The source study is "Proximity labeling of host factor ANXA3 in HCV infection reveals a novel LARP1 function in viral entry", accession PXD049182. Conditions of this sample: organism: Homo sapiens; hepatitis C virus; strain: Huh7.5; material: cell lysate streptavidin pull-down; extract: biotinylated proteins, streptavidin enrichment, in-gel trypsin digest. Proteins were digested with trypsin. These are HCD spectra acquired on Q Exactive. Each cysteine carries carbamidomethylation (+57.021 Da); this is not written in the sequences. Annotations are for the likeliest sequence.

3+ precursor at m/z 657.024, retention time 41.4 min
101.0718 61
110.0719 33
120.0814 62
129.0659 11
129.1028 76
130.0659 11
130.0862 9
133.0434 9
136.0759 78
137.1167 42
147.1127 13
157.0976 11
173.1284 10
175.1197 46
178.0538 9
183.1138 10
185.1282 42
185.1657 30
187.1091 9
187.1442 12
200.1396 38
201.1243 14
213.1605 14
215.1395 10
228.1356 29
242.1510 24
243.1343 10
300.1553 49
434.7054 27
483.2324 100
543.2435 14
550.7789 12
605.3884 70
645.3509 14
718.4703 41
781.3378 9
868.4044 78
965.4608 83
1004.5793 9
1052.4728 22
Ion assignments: 185.13 y1, 300.16 y2, 543.24 y4, 868.40 y7, 434.71 y7^2+, 965.46 y8, 483.23 y8^2+, 605.39 b6, 718.47 b7, 200.14 internal VQ-28, 228.14 internal VQ, 242.15 internal LQ, 101.07 Q immonium
Candidates:
  K(+8)VQVAALQASPPLDQDDR(+10), probability 90%
Cleavages seen: 7 of 17
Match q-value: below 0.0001
Protein: Tight junction protein 2 (TJP2, Q9UDY2)
Residues: 121-138
Stretches of unproven order: K1-A6, Q8-S10, P12-D14, Q15-D16